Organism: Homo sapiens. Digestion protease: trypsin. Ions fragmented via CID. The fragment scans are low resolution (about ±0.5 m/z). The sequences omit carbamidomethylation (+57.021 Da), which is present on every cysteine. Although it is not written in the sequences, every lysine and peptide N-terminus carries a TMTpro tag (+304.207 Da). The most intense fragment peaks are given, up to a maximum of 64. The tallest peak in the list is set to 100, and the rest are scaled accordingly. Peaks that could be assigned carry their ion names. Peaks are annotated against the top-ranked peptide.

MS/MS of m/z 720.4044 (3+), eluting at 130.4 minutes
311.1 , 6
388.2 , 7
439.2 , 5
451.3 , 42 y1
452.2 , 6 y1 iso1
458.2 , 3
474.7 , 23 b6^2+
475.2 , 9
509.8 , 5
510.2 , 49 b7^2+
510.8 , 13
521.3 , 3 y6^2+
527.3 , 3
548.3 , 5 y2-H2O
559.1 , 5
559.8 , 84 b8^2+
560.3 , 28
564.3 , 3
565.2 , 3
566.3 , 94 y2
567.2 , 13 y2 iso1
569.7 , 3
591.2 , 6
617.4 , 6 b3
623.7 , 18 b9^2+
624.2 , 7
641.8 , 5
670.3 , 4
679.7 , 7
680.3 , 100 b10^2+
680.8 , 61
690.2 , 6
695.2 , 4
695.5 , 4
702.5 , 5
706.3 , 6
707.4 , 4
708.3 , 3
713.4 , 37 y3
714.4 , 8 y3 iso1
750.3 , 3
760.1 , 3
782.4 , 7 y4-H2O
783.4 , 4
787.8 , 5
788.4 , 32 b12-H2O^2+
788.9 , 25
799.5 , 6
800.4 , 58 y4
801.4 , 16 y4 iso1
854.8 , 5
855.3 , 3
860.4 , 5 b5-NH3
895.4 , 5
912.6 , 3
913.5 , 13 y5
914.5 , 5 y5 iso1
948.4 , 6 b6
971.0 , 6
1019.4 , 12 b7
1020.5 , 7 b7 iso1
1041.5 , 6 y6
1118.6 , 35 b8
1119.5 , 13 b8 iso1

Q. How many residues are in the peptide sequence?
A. 14 residues long.

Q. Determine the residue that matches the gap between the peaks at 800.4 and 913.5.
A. The gap amounts to 113.1; the matching residue is leucine or isoleucine (L/I) at residue mass 113.1.

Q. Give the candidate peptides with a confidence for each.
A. IQAMEAAVQLSFDK (99%)

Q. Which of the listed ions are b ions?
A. b3, b6, b7, b8, b9 and b10.

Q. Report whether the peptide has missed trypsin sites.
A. No.

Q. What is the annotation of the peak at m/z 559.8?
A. m/z 559.8 corresponds to b8^2+, i.e. the first 8 residues (IQAMEAAV), charge 2+.